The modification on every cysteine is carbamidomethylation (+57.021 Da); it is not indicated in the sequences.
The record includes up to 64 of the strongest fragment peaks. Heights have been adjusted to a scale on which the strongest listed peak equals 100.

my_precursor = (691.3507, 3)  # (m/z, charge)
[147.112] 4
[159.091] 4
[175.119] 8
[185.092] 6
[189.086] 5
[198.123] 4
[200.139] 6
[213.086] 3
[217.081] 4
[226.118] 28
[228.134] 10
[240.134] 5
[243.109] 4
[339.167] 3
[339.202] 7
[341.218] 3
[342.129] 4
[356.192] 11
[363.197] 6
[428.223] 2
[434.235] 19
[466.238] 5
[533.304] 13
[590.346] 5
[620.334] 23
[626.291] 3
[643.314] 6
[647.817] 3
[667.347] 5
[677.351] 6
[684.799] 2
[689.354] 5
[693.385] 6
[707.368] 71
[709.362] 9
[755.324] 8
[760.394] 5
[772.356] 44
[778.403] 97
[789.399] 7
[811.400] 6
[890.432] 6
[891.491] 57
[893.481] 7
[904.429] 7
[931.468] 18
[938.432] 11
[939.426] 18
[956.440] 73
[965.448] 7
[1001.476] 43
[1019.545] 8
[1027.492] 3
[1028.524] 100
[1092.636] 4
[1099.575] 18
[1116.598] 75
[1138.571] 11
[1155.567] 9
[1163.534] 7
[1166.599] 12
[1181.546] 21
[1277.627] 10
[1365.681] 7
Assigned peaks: y_1 (175.119), int PS (185.092), int ST (189.086), int PQ-CO (198.123), b_2 (200.139), int PQ (226.118), int PQL (339.202), y_3 (363.197), b_4 (428.223), y_4 (434.235), y_5 (533.304), y_6 (620.334), b_6-NH3 (626.291), b_6 (643.314), b_12(2+) (647.817), y_7-H2O (689.354), y_7 (707.368), b_7-NH3 (755.324), y_8-H2O (760.394), b_7 (772.356), y_8 (778.403), b_16-NH3(2+) (811.400), b_18-NH3(2+) (890.432), y_9 (891.491), b_9-H2O (938.432), b_9-NH3 (939.426), b_9 (956.440), y_10 (1019.545), y_11-NH3 (1099.575), y_11 (1116.598), b_11-H2O (1163.534), b_11 (1181.546), b_13 (1365.681)
Proposed sequence: KANNSQEPSPQLASSVASTR
Conf.: 99%
Modified residues: none | Chemical formula: C84H142N28O33 | Share of listed intensity explained: 67% | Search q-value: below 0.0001 | Protein's organism: Homo sapiens | Measured neutral mass: 2071.030 Da | Order taken from the database: K1-A2, S5-Q6, P8-S9, S18-T19

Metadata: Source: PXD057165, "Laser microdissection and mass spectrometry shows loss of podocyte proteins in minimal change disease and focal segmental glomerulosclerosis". The sample analysed here came from Homo sapiens. Observational proteomic study comparing podocyte proteins in laser-microdissected glomeruli from kidney biopsies of adults with minimal change disease and primary focal segmental glomerulosclerosis against membranous nephropathy (proteinuric control) and time-zero kidney transplant biopsies (nonproteinuric control). Each case was processed and analysed separately by label-free LC-MS/MS. Sample details: material: kidney glomeruli (laser-microdissected, FFPE biopsy); clinical group: membranous nephropathy. Enzyme: trypsin. Instrument: Q Exactive.